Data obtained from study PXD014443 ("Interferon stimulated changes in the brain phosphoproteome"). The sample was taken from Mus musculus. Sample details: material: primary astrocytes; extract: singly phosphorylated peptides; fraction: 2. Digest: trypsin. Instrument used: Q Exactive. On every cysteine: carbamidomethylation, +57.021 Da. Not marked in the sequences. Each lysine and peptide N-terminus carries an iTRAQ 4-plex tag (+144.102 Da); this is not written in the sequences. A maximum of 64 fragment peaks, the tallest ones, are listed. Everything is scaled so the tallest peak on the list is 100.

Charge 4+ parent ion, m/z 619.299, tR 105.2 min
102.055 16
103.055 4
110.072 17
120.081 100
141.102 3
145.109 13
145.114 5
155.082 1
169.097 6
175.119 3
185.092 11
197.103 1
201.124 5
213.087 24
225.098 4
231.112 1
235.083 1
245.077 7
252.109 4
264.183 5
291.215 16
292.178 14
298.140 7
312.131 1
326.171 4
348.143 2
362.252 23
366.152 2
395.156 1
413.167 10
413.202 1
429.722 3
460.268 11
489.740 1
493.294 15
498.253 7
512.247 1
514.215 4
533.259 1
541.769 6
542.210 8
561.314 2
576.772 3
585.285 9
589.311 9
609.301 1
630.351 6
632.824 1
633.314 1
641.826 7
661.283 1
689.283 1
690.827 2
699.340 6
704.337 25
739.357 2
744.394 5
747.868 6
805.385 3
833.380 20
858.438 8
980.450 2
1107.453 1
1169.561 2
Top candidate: FPAEDEFPDLSSHNNHMAK, confident
Mods: only the fixed ones | Chemical formula: C103[13C]6H160N28[15N]2O34S | Calculated monoisotopic mass: 2473.1576 Da | Explained intensity: 95% | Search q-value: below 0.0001
Fragment ions:
y1	291.22
y2	362.25
y3	493.29
y4	630.35
y5	744.39
y6	858.44
y6++	429.72
y7++	498.25
y8++	541.77
y9	1169.56
y9++	585.29
y10++	641.83
y11++	699.34
y12++	747.87
b1	292.18
b3	460.27
b4	589.31
b5	704.34
b6	833.38
b7	980.45
y7-NH3++	489.74
y8-NH3++	533.26
y9-NH3++	576.77
y10-H2O++	632.82
y10-NH3++	633.31
y11-NH3++	690.83
y12-NH3++	739.36
a1	264.18
a4	561.31
a6	805.39
int PA-CO	141.10
int PA	169.10
int PD-CO	185.09
int SH-CO	197.10
int LS	201.12
int PD	213.09
int SH	225.10
int ED	245.08
int HN	252.11
int PAE	298.14
int SSH	312.13
int PDL	326.17
int HNN	366.15
int PAED	413.17
int PDLS	413.20
int PAEDE	542.21
int PAEDEF	689.28
Imm-E	102.06
Imm-H	110.07
Imm-F	120.08
cleaved tag	145.11